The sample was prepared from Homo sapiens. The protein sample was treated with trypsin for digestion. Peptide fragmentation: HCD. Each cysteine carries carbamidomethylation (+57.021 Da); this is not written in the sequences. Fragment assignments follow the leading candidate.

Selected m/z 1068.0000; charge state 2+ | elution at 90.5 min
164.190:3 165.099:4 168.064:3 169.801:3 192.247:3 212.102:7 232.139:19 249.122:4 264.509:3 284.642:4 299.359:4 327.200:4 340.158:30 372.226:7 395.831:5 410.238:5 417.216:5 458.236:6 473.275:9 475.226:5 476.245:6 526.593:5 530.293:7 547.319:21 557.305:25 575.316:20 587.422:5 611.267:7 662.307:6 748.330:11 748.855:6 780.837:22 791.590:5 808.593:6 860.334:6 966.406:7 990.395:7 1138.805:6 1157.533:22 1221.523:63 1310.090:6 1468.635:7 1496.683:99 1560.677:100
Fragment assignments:
232.14  y2
475.23  y4
748.33  y6
966.41  y8
1221.52  y11
611.27  y11++
1560.68  y14
780.84  y14++
476.25  b5
575.32  b6
1157.53  y11-CH4SO
1496.68  y14-CH4SO
458.24  b5-H2O
557.31  b6-H2O
547.32  a6
212.10  internal-PN
249.12  internal-FT
340.16  internal-PNQ
Match: GLFTGVPNQPSAAM[Oxidation]SWQDGR (probable, 90%)
Residues the ladder does not order: G1-G5, P7-Q9, P10-A12, A13-M14, S15-W16, Q17-D18, G19-R20